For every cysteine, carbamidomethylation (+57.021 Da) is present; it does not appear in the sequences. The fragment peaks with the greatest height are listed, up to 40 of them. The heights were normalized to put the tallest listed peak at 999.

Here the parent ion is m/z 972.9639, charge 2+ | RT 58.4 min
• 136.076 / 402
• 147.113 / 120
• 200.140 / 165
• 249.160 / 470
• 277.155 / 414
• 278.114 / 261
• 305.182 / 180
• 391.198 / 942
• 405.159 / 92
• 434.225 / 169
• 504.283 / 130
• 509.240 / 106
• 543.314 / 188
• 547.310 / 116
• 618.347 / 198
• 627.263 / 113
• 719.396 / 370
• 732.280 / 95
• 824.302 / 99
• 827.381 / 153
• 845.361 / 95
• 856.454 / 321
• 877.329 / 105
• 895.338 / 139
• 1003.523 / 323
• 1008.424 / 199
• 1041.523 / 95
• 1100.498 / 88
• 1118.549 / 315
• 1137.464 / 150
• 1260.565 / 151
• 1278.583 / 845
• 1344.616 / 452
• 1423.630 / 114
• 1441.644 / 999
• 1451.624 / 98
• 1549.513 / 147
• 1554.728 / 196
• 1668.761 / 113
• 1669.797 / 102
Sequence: IYNLYCDFHTAIESAK (very strong, 99%)
Formula: C88H129N21O27S | Theoretical neutral mass: 1943.9087 Da | Bond coverage: 13 of 15 | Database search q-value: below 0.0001 | Precursor neutral mass: 1943.913 Da | Residues whose order the peaks leave open: I1-Y2, S14-A15
Peak annotations:
m/z 136.076: imm(Y)
m/z 147.113: y1
m/z 200.140: y2-H2O
m/z 249.160: a2
m/z 277.155: b2
m/z 278.114: internal YN
m/z 305.182: y3
m/z 391.198: b3
m/z 434.225: y4
m/z 504.283: b4
m/z 547.310: y5
m/z 618.347: y6
m/z 719.396: y7
m/z 827.381: b6
m/z 856.454: y8
m/z 1003.523: y9
m/z 1118.549: y10
m/z 1260.565: y11-H2O
m/z 1278.583: y11
m/z 1423.630: y12-H2O
m/z 1441.644: y12
m/z 1554.728: y13
m/z 1668.761: y14

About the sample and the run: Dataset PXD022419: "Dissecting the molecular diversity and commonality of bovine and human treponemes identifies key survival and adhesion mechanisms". Sample details: organism: Treponema phagedenis; material: cell pellet. Protease used: trypsin. Mass spectrometer used: Q Exactive.